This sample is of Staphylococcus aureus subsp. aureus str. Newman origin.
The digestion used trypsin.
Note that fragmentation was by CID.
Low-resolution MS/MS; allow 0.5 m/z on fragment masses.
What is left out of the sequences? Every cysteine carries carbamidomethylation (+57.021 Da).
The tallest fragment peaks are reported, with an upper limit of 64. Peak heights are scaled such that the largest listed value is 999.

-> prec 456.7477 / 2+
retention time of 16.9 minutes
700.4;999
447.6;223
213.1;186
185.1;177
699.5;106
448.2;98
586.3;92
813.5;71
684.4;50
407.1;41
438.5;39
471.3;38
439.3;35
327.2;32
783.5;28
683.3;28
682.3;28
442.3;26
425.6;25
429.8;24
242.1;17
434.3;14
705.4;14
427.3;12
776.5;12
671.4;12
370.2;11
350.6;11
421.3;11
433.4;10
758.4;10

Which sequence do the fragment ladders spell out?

The neutral mass calculated from the precursor m/z 456.7477 and charge 2+ is 911.481 Da.

y series from the C-terminal end, starting value H2O + H+ (19.018):
y? 471.3: +452.3 = a gap, left open
y? 586.3: +115.0 = D
y? 700.4: +114.1 = N
y? 813.5: +113.1 = L/I
MH+ minus the last y ion: 99.0 = V

Start at 1.007 (a proton) and follow the b series from the N-terminus:
b2 213.1: +212.1 = a gap that may be D + P, or L/I + V (this step gives no order)
b3 327.2: +114.1 = N
b4 442.3: +115.1 = D
b? 758.4: +316.1 = a gap that may be C(+57.02) + R (this step gives no order)
The gap from the last b ion to the whole peptide (MH+, less water) is 136.1, which corresponds to a gap, left open

From these steps alone: VLND(316.1 Da)(136.1 Da). L = Leu or Ile.

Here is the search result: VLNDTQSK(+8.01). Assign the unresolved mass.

- TQS: calculated 316.138, observed 316.1
- K(+8.01): calculated 136.109, observed 136.1
Total: 911.480 Da calculated, 911.481 Da from the precursor.

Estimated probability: 99%
Explained peaks:
- 471.3: y_4
- 586.3: y_5
- 700.4: y_6
- 813.5: y_7
- 407.1: y_7(2+)
- 213.1: b_2
- 327.2: b_3
- 442.3: b_4
- 758.4: b_7
- 682.3: y_6-H2O
- 683.3: y_6-NH3
- 185.1: a_2
- 447.6: precursor-H2O(2+)